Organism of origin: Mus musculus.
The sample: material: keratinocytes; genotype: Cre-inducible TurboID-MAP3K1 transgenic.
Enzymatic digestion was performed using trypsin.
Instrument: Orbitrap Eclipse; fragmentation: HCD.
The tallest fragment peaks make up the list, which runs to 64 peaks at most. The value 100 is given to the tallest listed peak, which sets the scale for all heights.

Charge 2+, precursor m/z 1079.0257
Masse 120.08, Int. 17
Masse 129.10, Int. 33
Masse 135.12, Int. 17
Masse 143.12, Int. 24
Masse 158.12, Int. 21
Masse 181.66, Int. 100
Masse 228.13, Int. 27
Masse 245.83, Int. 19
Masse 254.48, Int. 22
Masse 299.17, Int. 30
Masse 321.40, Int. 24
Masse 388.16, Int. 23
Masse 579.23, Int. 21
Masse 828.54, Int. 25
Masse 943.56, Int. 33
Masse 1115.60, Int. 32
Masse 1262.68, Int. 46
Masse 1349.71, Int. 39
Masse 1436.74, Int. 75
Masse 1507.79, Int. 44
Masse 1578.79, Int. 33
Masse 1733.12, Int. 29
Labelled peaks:
828.54 y6+
943.56 y7+
1115.60 y9+
1262.68 y10+
1349.71 y11+
1436.74 y12+
1507.79 y13+
1578.79 y14+
579.23 b5+
129.10 y1-H2O+
120.08 imm F
Assignment: FSSQEAASSFGDDRLLIE[Carbamidomethyl]K, 30%; FSSQEAASSFGDD[Carbamidomethyl]RLLIEK, 5%
Neutral mass: 2156.037 Da